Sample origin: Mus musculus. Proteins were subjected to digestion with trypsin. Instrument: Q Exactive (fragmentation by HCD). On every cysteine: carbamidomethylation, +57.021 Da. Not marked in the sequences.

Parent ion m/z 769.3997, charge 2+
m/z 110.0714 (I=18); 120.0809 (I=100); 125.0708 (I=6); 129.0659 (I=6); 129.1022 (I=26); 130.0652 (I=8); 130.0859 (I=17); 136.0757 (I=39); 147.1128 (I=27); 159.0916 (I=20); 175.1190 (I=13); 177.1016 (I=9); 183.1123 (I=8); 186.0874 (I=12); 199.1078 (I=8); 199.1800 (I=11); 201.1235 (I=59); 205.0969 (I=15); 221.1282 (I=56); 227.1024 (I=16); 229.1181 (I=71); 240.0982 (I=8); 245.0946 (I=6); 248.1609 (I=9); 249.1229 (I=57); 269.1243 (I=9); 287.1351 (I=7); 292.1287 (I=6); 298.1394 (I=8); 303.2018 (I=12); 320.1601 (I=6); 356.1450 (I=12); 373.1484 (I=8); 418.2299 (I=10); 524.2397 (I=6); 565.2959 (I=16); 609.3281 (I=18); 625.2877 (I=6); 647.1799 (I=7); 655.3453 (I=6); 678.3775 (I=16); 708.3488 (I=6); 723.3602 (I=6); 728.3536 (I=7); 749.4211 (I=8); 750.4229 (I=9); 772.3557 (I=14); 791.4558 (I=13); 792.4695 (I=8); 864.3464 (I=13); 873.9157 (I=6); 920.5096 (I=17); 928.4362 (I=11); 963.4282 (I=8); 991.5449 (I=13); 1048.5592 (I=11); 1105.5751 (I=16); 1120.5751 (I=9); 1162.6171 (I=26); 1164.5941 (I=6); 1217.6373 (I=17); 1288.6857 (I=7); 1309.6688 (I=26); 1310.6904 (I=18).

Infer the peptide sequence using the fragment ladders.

Precursor m/z 769.3997, charge 2+, neutral mass 1536.785 Da.

y ladder from the C-terminus, baseline water + proton = 19.018:
y1 147.1128: +128.0950 = K
y(n) 303.2018: +156.0890 = a gap that fits R, or G + V (order open)
y(n) 418.2299: +115.0281 = D
y(n) 565.2959: +147.0660 = F
y(n) 678.3775: +113.0816 = L/I
y(n) 791.4558: +113.0783 = L/I
y(n) 920.5096: +129.0538 = E
y(n) 991.5449: +71.0353 = A
y(n) 1048.5592: +57.0143 = G
y(n) 1105.5751: +57.0159 = G
y(n) 1309.6688: +204.0937 = a gap that fits F + G (order open)
Step from the final y ion to the whole peptide (MH+): 228.12 = a gap that fits D + L/I, or E + V (order open)

b-ion ladder, read starting at the N-terminus, from a single proton (1.007):
b2 229.1181: +228.1108 = a gap that fits D + L/I, or E + V, or M + P (order open)
b(n) 1120.5751: +891.4570 = a stretch of undetermined residues

So far the sequence reads [228.1108 Da][204.0937 Da]GGAELLFD[156.0890 Da]K, with masses in place of the unread parts. Leu and Ile weigh the same, so both are written L.

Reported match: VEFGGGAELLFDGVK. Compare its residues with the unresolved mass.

Gap 228.1108 -> VE (228.111)
Gap 204.0937 -> FG (204.090)
Gap 156.0890 -> GV (156.090)
Its calculated mass is 1536.782 Da, and the precursor gives 1536.785.

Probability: 99%
What each peak is: [(147.1128, "y1+ +K"), (303.2018, "y3+ +GV"), (418.2299, "y4+ +D"), (565.2959, "y5+ +F"), (678.3775, "y6+ +L"), (791.4558, "y7+ +L"), (920.5096, "y8+ +E"), (991.5449, "y9+ +A"), (1048.5592, "y10+ +G"), (1105.5751, "y11+ +G"), (1162.6171, "y12+ +G"), (1309.6688, "y13+ +F"), (655.3453, "y13++"), (229.1181, "b2+ +VE"), (1120.5751, "b11+"), (129.1022, "y1-H2O+"), (130.0859, "y1-NH3+"), (201.1235, "a2+"), (129.0659, "internal-GA"), (177.1016, "internal-FG-CO"), (186.0874, "internal-GGA"), (205.0969, "internal-FG"), (120.0809, "immonium F")]
Probably mixed in: TFAPEEISAMVLTK (2+), giving y2+ 248.1609, b2+ 249.1229, b3+ 320.1601, y7+ 749.4211, y11+ 1217.6373, y12+ 1288.6857